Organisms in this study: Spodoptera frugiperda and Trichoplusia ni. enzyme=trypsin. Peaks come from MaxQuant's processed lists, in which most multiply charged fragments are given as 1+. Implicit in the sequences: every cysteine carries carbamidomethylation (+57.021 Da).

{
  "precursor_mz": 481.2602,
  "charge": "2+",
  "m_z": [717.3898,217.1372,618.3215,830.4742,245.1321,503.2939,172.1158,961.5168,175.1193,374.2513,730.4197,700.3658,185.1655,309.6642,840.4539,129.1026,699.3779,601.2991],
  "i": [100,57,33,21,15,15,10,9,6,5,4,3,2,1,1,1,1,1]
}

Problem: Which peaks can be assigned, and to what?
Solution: y_1 +R 175.1193; y_3 +AK 374.2513; y_4 +E 503.2939; y_5 +D 618.3215; y_5++ 309.6642; y_6 +V 717.3898; y_7 +I 830.4742; b_2 +MI 245.1321; y_5-NH3 601.2991; y_6-H2O 699.3779; y_6-NH3 700.3658; a_2 217.1372; precursor 961.5168

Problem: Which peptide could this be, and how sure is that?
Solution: MIVDEAKR
Confidence: 99%

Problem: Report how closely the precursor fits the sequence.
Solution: Error -0.4 ppm vs. calculated m/z 481.2604.

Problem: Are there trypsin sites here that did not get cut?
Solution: 1 in total, after K7.

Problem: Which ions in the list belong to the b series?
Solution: b2.

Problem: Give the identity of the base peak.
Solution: The peak at m/z 717.3898 is assigned to y_6, which represents the last 6 residues (VDEAKR), charge 1+.